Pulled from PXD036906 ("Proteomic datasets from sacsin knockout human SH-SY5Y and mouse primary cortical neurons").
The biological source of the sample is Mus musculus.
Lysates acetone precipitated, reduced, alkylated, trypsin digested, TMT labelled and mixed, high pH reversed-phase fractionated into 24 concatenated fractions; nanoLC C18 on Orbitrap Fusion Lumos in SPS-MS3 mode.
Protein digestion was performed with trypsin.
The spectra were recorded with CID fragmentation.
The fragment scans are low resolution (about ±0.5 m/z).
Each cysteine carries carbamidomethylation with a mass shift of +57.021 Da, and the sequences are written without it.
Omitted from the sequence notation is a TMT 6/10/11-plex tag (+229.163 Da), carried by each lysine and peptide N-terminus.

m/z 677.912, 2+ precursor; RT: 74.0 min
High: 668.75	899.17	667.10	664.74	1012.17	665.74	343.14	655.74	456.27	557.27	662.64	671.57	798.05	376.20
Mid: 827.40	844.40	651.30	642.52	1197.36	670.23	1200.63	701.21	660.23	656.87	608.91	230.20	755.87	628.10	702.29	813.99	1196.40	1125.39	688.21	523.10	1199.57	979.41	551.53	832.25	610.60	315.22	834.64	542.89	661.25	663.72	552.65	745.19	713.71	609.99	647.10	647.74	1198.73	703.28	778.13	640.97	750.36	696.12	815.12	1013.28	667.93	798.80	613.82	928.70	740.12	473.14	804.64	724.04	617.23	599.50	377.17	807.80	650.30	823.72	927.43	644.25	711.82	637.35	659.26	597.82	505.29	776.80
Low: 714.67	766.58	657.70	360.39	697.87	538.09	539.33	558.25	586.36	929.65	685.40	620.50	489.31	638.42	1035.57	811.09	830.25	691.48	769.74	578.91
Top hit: LLTMGSFK [99%]
Calculated mass: 1353.8096 Da
Explained intensity: 33%
Protein match: Voltage-dependent calcium channel subunit alpha-2/delta-3 (Cacna2d3, Q9Z1L5)
Protein's organism: Mus musculus
Observed mass: 1353.809 Da
Fragment assignments:
mz,ion
315.22,a1
343.14,b1
376.20,y1
377.17,y1 M+1
456.27,b2
523.10,y2
557.27,b3
558.25,b3 M+1
667.10,y4
667.93,y4 M+1
668.75,precursor-H2O++
670.23,b4-H2O
688.21,b4
745.19,b5
798.05,y5
832.25,b6
899.17,y6
979.41,b7
1012.17,y7
1013.28,y7 M+1